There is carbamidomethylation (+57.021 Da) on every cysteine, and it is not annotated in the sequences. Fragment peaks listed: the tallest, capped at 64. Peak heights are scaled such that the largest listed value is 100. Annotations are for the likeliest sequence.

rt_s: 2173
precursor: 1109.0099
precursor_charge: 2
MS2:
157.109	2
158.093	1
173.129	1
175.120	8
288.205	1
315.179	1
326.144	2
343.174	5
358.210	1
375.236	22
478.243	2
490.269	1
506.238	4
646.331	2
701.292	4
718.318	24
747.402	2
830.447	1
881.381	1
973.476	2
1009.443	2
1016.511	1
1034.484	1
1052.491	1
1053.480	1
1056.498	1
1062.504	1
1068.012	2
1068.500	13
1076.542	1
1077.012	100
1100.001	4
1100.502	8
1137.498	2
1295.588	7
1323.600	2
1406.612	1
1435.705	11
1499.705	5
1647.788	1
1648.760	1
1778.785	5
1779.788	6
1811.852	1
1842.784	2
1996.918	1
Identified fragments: 175.12 is y1 +R | 288.21 is y2 +I | 375.24 is y3 +S | 490.27 is y4 +D | 747.40 is y7 +GLS | 1499.71 is y12 | 343.17 is b3 +RGE | 506.24 is b4 +Y | 718.32 is b6 +PD | 881.38 is b7 +Y | 1009.44 is b8 +Q | 1137.50 is b9 +Q | 1842.78 is b15 | 157.11 is y1-H2O | 158.09 is y1-NH3 | 358.21 is y3-NH3 | 1062.50 is y9-H2O | 1435.71 is y12-CH4SO | 1647.79 is y14-CH4SO | 1996.92 is y17-CH4SO | 326.14 is b3-NH3 | 701.29 is b6-NH3 | 1406.61 is b11-CH4SO | 1778.79 is b15-CH4SO | 315.18 is a3 | 478.24 is a4 | 1077.01 is p-CH4SO++ | 1100.00 is p-H2O++ | 1100.50 is p-NH3++ | 1779.79 is b15-CH4SO M+1
Best match: RGEYPDYQQWM(+15.99)GLSDSIR, high, 99%
Formula: C96H141N27O32S
Error: +4.3 ppm
Measured neutral mass: 2216.005 Da
Residues whose order the peaks leave open: R1-E3, P5-D6, W10-M11, G12-S14

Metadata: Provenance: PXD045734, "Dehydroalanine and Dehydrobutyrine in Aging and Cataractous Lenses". Material from Homo sapiens was analysed. The digesting enzyme was trypsin. Instrument: Q Exactive, HCD.